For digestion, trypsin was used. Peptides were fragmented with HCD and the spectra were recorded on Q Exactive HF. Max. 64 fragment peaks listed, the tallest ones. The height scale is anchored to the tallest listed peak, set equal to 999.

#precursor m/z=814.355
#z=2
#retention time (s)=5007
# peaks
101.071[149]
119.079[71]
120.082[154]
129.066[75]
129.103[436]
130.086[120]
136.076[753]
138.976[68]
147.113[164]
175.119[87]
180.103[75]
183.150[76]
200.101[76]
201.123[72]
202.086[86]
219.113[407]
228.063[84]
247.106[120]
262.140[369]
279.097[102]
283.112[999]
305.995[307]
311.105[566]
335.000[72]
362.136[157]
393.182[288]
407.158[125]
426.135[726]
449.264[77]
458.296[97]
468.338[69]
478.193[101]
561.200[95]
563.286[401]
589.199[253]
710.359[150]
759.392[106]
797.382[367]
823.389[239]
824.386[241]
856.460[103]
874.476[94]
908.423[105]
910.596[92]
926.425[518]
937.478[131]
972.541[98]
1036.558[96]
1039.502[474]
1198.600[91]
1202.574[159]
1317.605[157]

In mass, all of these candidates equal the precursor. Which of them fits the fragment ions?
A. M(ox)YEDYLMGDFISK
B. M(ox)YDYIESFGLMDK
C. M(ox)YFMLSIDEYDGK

B (M(ox)YDYIESFGLMDK). The number of matched b and y ions is 4 for A, 13 for B and 5 for C.

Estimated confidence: very strong, 99%
Labelled peaks: 147.11 y1; 262.14 y2; 393.18 y3; 563.29 y5; 710.36 y6; 797.38 y7; 926.43 y8; 1039.50 y9; 1202.57 y10; 1317.61 y11; 311.11 b2; 426.14 b3; 589.20 b4; 129.10 y1-H2O; 130.09 y1-NH3; 908.42 y8-H2O; 247.11 b2-CH4SO; 362.14 b3-CH4SO; 283.11 a2; 561.20 a4; 279.10 int(YD); 120.08 imm(F); 136.08 imm(Y)